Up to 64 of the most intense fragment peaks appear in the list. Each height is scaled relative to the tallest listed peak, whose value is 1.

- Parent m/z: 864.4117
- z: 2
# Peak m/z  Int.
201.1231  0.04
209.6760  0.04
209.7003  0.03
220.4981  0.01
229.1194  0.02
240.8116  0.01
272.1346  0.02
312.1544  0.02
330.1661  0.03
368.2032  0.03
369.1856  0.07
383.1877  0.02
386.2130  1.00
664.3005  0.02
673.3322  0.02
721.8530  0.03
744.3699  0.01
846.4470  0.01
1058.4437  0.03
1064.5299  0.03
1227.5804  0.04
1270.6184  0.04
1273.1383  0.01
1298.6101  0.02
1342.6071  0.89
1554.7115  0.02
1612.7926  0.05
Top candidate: DITAQVTAIEYDPNR with a sodium ion in place of a proton (+21.982 Da); the site is not settled [40%]; else something else [60%]
Fragment annotation: y3 = 386.2130; y5 = 664.3005; y14 = 1612.7926; b2 = 229.1194; b3 = 330.1661; b10 = 1064.5299; b11 = 1227.5804; b12 = 1342.6071; y2-NH3 = 272.1346; y3-H2O = 368.2032; y3-NH3 = 369.1856; b3-H2O = 312.1544; b4-H2O = 383.1877; a2 = 201.1231

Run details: Species listed for the study: Synechococcus sp. and Picosynechococcus sp. PCC 7002. APEX2 proximity labelling was used to map the thylakoid lumen proteome of the cyanobacterium Synechococcus sp. PCC 7002. Biotinylated proteins from cells expressing lumen-targeted PsbU-APEX2 were compared with those from cells expressing cytoplasmic GFP-APEX2 (two independent samples each) by label-free proteomics. Conditions of this sample: strain: PCC 7002; material: cells; medium: A+ medium, 37 °C, continuous light; treatment: biotin-phenol 2.5 mM 30 min then H2O2 10 mM 1 min (APEX2 labelling); extract: streptavidin enrichment of biotinylated proteins, on-bead trypsin digest. Digest: trypsin. Instrument | Q Exactive HF-X. Fragment peaks have been charge-reduced to 1+ wherever their charge could be determined.